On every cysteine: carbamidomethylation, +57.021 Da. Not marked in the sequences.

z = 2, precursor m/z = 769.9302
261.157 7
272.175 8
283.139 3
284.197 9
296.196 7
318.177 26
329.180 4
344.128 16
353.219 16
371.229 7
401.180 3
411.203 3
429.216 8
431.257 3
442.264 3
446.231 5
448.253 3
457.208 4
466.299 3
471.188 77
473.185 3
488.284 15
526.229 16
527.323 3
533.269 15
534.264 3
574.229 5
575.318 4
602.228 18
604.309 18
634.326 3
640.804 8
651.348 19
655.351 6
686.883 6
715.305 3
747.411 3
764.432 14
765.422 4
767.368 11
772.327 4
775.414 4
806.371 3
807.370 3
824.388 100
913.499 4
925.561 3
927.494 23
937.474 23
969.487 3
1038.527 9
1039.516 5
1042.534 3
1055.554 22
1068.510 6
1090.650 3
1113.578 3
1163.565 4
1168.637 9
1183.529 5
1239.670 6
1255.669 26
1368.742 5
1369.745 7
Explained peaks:
ion	m/z
y2	261.157
y3	318.177
y4	431.257
y5	488.284
y6	651.348
y7	764.432
y8	927.494
y9	1055.554
y10	1168.637
y11	1255.669
y12	1368.742
b3	284.197
b4	371.229
y6-NH3	634.326
y7-NH3	747.411
y9-NH3	1038.527
b4-H2O	353.219
b5-H2O	466.299
int. SLQ	329.180
int. ISLQ	442.264
y12 iso1	1369.745
Likeliest peptide: AVISLQYIYGIGNK [99%]
Precursor mass error: -3.0 ppm
Explained intensity: 34%
Cleavages seen: 11 of 13
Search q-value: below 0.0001
Species: Myxococcus xanthus
Precursor neutral mass: 1537.846 Da
Residues the ladder does not order: A1-V2, N13-K14

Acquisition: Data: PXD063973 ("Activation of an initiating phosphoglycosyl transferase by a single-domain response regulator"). Sample from Myxococcus xanthus DK 1622. The sample: strain: DK1622 background; material: cells. The digest was prepared with trypsin. Measured on Orbitrap Exploris 480 (HCD).